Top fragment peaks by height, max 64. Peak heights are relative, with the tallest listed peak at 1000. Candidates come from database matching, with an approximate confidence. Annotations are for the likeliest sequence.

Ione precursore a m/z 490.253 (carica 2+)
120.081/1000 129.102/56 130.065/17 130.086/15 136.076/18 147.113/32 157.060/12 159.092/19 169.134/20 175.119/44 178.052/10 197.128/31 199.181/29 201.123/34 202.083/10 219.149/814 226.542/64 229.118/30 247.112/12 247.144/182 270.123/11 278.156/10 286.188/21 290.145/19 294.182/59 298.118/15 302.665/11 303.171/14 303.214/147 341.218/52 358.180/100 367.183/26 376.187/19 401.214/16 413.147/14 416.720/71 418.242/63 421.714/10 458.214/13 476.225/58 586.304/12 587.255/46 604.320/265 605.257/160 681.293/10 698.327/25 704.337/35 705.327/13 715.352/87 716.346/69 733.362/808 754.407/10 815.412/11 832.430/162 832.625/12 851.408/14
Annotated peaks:
120.08 → immonium F
129.10 → y(1)-H2O
130.09 → y(1)-NH3
147.11 → y(1)
159.09 → immonium W
201.12 → internal-VE-CO
219.15 → a(2)
229.12 → internal-VE
247.14 → b(2)
286.19 → y(2)-NH3
302.67 → y(4)++
303.21 → y(2)
358.18 → b(3)-H2O
367.18 → y(5)++
376.19 → b(3)
401.21 → y(3)-NH3
416.72 → y(6)++
418.24 → y(3)
458.21 → internal-WDR
586.30 → y(4)-H2O
587.26 → internal-EWDR
604.32 → y(4)
715.35 → y(5)-H2O
733.36 → y(5)
815.41 → y(6)-NH3
832.43 → y(6)
Assignment: FVEWDRK
Reliability: near certain
PTMs: none
Chemical formula: C46H66N12O12
Theoretical neutral mass: 978.4923 Da
Bonds covered: 6 of 6
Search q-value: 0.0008
Protein: ABC-type dipeptide transport system, periplasmic component (Ferpe_0761, H9UBI5)
Residues: 259-265
Precursor neutral mass: 978.491 Da
Order taken from the database: none

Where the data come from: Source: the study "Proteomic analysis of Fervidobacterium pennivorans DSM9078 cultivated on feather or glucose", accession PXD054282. Source species: Fervidobacterium pennivorans DSM 9078. For digestion, trypsin was used. Mass spectrometer: Orbitrap Exploris 480.